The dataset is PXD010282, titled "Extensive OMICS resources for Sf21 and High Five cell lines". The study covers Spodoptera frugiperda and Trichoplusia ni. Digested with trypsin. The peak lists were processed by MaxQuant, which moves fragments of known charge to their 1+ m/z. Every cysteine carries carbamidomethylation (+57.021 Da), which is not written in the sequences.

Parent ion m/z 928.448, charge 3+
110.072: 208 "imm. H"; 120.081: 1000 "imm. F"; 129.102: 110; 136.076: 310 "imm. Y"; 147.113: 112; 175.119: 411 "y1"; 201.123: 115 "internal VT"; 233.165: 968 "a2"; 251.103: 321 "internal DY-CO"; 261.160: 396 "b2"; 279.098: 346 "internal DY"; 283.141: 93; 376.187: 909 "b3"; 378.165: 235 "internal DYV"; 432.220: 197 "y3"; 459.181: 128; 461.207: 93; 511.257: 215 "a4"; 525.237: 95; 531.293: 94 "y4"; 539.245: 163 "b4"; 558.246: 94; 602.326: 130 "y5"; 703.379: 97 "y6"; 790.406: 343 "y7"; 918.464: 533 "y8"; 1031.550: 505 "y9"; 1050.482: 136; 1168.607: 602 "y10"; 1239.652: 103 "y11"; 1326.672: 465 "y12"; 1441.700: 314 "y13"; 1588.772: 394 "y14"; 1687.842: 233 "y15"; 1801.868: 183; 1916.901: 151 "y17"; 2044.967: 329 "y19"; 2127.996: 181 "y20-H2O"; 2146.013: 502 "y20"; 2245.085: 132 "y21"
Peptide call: FIDYVTGANDVFDSAHLQSTAVQER
Probability: 99%
Not ruled out: none found
Theoretical neutral mass: 2782.3198 Da | Explained intensity: 91% | Measured neutral mass: 2782.322 Da | Stretches of unproven order: F1-I2, G7-A8, N9-D10, Q23-E24